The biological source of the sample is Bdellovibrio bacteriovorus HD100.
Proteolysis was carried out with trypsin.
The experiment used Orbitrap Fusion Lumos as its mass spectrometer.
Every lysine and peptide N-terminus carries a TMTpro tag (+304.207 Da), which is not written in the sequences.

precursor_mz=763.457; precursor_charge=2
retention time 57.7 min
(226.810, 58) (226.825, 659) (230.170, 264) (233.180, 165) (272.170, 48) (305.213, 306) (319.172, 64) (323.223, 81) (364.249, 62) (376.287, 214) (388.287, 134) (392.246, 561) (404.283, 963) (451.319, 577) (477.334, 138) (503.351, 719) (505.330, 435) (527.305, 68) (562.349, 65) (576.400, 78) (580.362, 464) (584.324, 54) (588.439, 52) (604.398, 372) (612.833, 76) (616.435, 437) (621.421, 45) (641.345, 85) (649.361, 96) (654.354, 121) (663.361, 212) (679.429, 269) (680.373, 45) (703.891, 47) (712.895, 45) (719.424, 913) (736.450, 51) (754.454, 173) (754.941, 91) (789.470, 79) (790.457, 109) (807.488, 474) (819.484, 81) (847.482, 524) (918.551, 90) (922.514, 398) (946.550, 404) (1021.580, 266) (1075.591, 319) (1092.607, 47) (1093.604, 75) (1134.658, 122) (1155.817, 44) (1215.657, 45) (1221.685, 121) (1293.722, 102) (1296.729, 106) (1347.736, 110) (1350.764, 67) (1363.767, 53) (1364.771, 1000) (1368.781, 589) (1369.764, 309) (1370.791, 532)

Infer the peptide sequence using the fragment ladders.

The uncharged mass of the precursor at m/z 763.457 (2+) is 1524.899 Da.

The y-ion series, read from the C-terminus, with a start of 19.018 (water plus a proton):
y1 451.319: +432.301 = K(+304.21)
y2 580.362: +129.043 = E
y3 679.429: +99.067 = V
y4 807.488: +128.059 = Q
y5 922.514: +115.026 = D
y6 1021.580: +99.066 = V
y7 1134.658: +113.078 = L/I
Spacing between the final y ion and MH+: 391.25 = S with the terminal +304.21

Take a proton (1.007) as the start and read the b series from the N-terminus:
b1 392.246: +391.239 = S with the terminal +304.21
b2 505.330: +113.084 = L/I
b3 604.398: +99.068 = V
b4 719.424: +115.026 = D
b5 847.482: +128.058 = Q
b6 946.550: +99.068 = V
b7 1075.591: +129.041 = E
(MH+ - H2O) less the final b ion: 432.31 = K(+304.21)

Peptide: SIVDQVEK | calculated mass: 1524.901 Da. The ladders do not distinguish L from I.

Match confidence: confident
Ions assigned: intact tag (305.213); a1 (364.249); b1 (392.246); y1 (451.319); a2 (477.334); b2 (505.330); y2-H2O (562.349); a3 (576.400); y2 (580.362); b3 (604.398); y3 (679.429); b4 (719.424); parent-H2O++ (754.454); parent-NH3++ (754.941); y4-H2O (789.470); y4-NH3 (790.457); y4 (807.488); a5 (819.484); b5 (847.482); a6 (918.551); y5 (922.514); b6 (946.550); y6 (1021.580); b7 (1075.591); y7 (1134.658)